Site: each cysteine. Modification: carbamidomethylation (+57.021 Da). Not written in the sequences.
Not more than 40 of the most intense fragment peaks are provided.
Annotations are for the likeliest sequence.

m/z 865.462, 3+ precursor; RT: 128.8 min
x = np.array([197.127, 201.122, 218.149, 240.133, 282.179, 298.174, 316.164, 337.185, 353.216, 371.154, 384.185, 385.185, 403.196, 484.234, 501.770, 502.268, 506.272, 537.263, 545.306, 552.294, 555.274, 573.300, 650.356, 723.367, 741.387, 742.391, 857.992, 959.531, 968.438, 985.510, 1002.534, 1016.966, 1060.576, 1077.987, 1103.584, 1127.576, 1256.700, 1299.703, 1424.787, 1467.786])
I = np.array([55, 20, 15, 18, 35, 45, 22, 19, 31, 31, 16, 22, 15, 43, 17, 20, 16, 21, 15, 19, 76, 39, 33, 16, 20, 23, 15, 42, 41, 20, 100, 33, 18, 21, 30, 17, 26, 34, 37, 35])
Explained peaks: y2 +AK = 218.149 | y4 +MR[+0.9840] = 506.272 | y9 = 1002.534 | y9++ = 501.770 | y10 +T = 1103.584 | y10++ = 552.294 | y12 +PV = 1299.703 | y12++ = 650.356 | y14 +PA = 1467.786 | b4 = 371.154 | b5 +L = 484.234 | b6 +A = 555.274 | b8 +PA = 723.367 | b12 = 1127.576 | y2-NH3 = 201.122 | y9-NH3 = 985.510 | b6-H2O = 537.263 | int PV = 197.127 | int APA = 240.133 | int PAL = 282.179 | int PVT = 298.174 | int PAF = 316.164 | int APAP = 337.185 | int PALA = 353.216 | int PSAQ = 384.185 | int PAFS = 403.196 | int PAFSVA = 573.300 | y9++ isotope = 502.268
Peptide call: SDPALAPAFSVAPAPVTPSAQIMR[+0.9840]AK - about even
Neutral mass: 2593.364 Da

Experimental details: The sample analysed here came from Sparus aurata. Recorded for this sample: material: skin mucus; treatment: hypoxia. Protease: trypsin. For these measurements the instrument was Q Exactive.